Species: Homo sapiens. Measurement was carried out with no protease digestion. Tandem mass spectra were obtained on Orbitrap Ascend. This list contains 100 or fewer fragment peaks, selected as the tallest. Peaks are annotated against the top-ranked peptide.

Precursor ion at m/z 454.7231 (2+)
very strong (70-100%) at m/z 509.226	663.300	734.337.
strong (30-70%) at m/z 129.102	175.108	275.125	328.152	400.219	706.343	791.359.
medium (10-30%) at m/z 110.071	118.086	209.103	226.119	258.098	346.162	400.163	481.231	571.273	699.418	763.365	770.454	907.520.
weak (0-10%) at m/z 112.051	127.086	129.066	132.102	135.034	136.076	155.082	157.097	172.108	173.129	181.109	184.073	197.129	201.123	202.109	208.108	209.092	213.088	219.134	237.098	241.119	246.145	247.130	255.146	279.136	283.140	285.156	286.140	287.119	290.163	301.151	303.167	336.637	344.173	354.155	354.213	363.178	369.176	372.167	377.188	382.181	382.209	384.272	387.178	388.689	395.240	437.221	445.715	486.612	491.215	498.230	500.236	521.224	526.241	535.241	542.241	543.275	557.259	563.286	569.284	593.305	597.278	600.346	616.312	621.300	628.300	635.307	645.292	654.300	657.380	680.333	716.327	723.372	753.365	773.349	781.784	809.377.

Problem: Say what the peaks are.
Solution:
* 118.086 = y1
* 175.108 = y2
* 246.145 = y3
* 303.167 = y4
* 400.219 = y5
* 563.286 = y6
* 275.125 = b2
* 346.162 = b3
* 509.226 = b4
* 663.300 = b6
* 734.337 = b7
* 791.359 = b8
* 157.097 = y2-18
* 285.156 = y4-18
* 328.152 = b3-18
* 491.215 = b4-18
* 645.292 = b6-18
* 716.327 = b7-18
* 773.349 = b8-18
* 387.178 = b8-18(2+)
* 247.130 = a2
* 481.231 = a4
* 635.307 = a6
* 706.343 = a7
* 763.365 = a8
* 445.715 = precursor-18(2+)
* 127.086 = internal PG-28
* 129.066 = internal GA
* 155.082 = internal PG
* 181.109 = internal HA-28
* 209.103 = internal HA
* 226.119 = internal PGA
* 283.140 = internal PGAG
* 372.167 = internal HAY
* 110.071 = imm(H)
* 136.076 = imm(Y)

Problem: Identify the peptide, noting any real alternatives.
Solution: HHAYPGAGV
Confidence: near certain
Could also be: none